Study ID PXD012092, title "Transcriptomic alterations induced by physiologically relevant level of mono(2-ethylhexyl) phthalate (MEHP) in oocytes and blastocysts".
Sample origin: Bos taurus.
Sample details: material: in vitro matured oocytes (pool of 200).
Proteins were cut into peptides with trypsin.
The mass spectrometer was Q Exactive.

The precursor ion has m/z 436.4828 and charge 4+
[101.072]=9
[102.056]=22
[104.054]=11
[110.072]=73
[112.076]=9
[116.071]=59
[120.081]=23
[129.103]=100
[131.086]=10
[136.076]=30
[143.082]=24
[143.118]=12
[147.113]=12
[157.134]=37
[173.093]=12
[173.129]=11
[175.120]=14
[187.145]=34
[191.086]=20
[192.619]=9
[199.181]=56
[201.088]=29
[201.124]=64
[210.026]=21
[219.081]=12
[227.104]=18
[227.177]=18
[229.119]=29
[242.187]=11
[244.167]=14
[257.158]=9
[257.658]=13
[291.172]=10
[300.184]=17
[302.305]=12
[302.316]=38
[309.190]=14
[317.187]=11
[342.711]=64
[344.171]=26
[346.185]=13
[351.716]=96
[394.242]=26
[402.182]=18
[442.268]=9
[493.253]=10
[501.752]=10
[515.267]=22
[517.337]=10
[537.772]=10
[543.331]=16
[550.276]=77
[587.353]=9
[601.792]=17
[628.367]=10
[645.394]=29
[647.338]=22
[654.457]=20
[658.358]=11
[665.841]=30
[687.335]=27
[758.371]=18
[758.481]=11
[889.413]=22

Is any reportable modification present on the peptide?
No reportable modification.

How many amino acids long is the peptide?
16 residues long.

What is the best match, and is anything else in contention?
VEAIKEALMAHGFGNR
Estimated confidence: confident
Alternative assignments: none

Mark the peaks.
102.056 (imm(E)), 104.054 (imm(M)), 110.072 (imm(H)), 120.081 (imm(F)), 175.120 (y(1)), 201.124 (a(2)), 229.119 (b(2)), 344.171 (y(6)^2), 346.185 (y(3)), 442.268 (int(EAIK)), 493.253 (y(4)), 501.752 (y(9)^2), 550.276 (y(5)), 601.792 (y(11)^2), 665.841 (y(12)^2), 687.335 (y(6)), 758.371 (y(7)), 889.413 (y(8))

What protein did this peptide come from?
Delta-aminolevulinic acid dehydratase (ALAD, Q58DK5), residues 175 to 190.

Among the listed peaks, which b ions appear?
b2.

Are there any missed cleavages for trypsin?
Missed cleavage count: 1; located after K5.

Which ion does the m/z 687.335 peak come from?
The peak at m/z 687.335 is y(6): the last 6 residues (HGFGNR), charge 1+.